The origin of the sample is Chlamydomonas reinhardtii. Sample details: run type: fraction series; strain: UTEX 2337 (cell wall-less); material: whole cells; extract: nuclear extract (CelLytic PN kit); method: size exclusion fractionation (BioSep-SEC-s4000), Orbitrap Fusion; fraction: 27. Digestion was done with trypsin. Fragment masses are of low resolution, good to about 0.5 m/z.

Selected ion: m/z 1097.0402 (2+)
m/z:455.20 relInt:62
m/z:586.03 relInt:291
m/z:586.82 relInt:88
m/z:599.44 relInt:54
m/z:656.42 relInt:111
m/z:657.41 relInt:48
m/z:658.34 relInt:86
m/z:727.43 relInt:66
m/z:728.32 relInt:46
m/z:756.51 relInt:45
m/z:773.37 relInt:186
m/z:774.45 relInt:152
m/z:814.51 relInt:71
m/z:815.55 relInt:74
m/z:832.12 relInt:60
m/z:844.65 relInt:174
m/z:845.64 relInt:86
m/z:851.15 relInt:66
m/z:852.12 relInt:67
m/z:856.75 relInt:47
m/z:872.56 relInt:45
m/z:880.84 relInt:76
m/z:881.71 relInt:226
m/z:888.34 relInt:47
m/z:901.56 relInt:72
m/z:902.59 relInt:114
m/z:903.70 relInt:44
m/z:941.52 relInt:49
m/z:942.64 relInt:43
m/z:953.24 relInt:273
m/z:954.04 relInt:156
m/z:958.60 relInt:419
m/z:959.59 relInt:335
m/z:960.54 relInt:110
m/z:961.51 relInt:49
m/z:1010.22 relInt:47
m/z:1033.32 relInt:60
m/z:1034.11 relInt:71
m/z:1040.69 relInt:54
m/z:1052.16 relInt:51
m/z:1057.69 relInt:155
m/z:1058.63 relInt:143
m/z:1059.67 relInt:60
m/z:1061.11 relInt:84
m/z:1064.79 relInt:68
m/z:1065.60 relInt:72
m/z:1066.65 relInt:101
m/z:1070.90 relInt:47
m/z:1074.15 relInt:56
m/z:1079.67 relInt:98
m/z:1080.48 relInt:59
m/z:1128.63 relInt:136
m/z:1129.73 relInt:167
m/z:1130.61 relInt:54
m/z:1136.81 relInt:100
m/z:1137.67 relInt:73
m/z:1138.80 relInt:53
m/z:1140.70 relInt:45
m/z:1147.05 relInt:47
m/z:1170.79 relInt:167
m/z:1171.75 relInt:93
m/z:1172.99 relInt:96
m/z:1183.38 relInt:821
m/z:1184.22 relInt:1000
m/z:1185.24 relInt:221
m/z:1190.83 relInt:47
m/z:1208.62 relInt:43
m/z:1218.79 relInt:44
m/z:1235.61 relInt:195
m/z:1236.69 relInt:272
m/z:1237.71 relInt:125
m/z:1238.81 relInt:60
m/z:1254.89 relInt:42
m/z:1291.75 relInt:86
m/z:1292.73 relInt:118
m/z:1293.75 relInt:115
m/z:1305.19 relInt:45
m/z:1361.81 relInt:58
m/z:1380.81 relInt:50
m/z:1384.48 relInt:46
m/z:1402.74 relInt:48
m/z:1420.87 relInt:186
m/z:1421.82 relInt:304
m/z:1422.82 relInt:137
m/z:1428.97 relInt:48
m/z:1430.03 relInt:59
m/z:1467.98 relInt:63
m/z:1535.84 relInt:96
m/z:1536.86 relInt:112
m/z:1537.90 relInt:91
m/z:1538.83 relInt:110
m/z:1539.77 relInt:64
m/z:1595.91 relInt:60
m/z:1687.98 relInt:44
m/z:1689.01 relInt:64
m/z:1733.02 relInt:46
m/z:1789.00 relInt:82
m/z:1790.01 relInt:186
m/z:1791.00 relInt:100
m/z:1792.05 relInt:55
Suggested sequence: KFEGPVDEYAVGSSAGPNGALK
Assignment confidence: near certain, 99%
Other candidates: n/a
Modified residues: none
Molecular formula: C97H149N25O33
Theoretical neutral mass: 2192.0750 Da
Error: -4.2 ppm
Bonds covered: 13 of 21
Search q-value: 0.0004
Protein: Eukaryotic translation initiation factor 3 subunit B (CHLRE_03g190100v5, A8IRV6)
Location: 306-327
Precursor neutral mass: 2192.066 Da
Identified fragments: 958.60 (y11); 1235.61 (b11); 773.37 (b7); 1420.87 (y15); 1057.69 (y12); 1128.63 (y13); 1292.73 (b12); 1293.75 (b12 13C); 902.59 (b8); 1536.86 (y16 13C); 656.42 (y7); 1136.81 (b10); 1535.84 (y16); 658.34 (b6); 1291.75 (y14); 1789.00 (y19); 1137.67 (b10 13C); 1065.60 (b9); 901.56 (y10); 814.51 (y9); 727.43 (y8); 1033.32 (y21^2); 1361.81 (b13-H2O); 1040.69 (y12-NH3); 599.44 (y6); 941.52 (y11-NH3); 1402.74 (y15-H2O); 657.41 (y7 13C); 756.51 (b7-NH3); 1218.79 (b11-NH3); 903.70 (b8 13C)